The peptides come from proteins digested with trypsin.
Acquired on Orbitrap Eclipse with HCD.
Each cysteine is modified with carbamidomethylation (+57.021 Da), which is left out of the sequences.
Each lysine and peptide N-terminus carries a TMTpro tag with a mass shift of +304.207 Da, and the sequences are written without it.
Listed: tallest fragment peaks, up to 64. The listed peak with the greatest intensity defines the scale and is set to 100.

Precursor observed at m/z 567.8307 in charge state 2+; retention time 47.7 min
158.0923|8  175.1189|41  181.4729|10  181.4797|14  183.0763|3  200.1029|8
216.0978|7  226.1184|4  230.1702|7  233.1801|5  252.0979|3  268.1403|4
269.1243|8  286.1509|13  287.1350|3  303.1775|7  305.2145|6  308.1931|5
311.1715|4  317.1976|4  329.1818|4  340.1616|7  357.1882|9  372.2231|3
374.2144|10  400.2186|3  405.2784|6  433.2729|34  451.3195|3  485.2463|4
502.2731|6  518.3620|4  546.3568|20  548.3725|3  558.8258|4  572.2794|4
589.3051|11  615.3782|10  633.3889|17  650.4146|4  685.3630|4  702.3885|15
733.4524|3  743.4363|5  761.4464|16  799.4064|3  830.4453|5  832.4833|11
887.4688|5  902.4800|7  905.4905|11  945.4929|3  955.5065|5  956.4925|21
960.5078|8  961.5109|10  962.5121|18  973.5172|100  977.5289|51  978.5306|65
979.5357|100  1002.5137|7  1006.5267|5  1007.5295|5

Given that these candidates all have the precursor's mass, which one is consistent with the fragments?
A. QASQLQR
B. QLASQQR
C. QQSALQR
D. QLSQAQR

D

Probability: 99%
Peaks accounted for: y1-17 at 158.0923, y1 at 175.1189, SQA-18 internal at 269.1243, y2-17 at 286.1509, SQA internal at 287.1350, y2 at 303.1775, cleaved tag at 305.2145, LSQ-18 internal at 311.1715, LSQ internal at 329.1818, y3-17 at 357.1882, y3 at 374.2144, LSQA internal at 400.2186, a1 at 405.2784, b1 at 433.2729, y4-17 at 485.2463, y4 at 502.2731, a2 at 518.3620, b2 at 546.3568, parent-18^2 at 558.8258, y5-17 at 572.2794, y5 at 589.3051, b3-18 at 615.3782, b3 at 633.3889, y6-17 at 685.3630, y6 at 702.3885, a4 at 733.4524, b4-18 at 743.4363, b4 at 761.4464, b5 at 832.4833